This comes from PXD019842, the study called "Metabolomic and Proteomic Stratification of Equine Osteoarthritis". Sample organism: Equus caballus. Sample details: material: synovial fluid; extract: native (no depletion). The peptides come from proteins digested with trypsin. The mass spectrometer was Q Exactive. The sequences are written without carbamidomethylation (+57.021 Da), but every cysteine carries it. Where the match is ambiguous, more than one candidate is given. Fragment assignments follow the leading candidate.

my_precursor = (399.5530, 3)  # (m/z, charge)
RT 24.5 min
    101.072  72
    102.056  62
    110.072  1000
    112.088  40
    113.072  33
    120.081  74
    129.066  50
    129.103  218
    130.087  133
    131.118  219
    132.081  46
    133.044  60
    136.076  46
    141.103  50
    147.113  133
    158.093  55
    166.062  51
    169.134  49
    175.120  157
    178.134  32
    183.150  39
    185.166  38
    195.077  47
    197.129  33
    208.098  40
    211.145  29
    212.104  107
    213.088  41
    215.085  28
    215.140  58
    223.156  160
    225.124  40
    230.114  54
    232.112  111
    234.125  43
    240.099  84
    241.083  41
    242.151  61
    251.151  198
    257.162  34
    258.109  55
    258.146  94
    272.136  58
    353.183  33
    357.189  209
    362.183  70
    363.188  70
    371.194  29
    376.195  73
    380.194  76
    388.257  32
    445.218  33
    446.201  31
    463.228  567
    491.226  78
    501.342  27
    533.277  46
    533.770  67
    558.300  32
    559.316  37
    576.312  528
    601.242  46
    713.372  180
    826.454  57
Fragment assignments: y1 = 175.12, y3 = 376.20, y4 = 463.23, y5 = 576.31, y6 = 713.37, y6(2+) = 357.19, y7 = 826.45, b2 = 242.15, b3 = 371.19, y1-NH3 = 158.09, y2-NH3 = 272.14, y4-H2O = 445.22, y4-NH3 = 446.20, y5-H2O = 558.30, y9-H2O(2+) = 533.28, y9-NH3(2+) = 533.77, b2-NH3 = 225.12, b3-H2O = 353.18, LH-CO internal = 223.16, QE-CO internal = 230.11, QE-H2O internal = 240.10, LH internal = 251.15, QE internal = 258.11, ELH-H2O internal = 362.18, ELH internal = 380.19, imm(Q) = 101.07, imm(E) = 102.06, imm(H) = 110.07, imm(R-NH3) = 112.09
What it could be:
1. LQELHLSSNR (0.99)
Chemical formula: C50H85N17O17 | Calculated mass: 1195.6309 Da | Mass error: +5.2 ppm | Share of listed intensity explained: 65% | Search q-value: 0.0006 | Protein: Leucine rich alpha-2-glycoprotein 1 (LRG1, A0A9L0T558) | Species: Equus caballus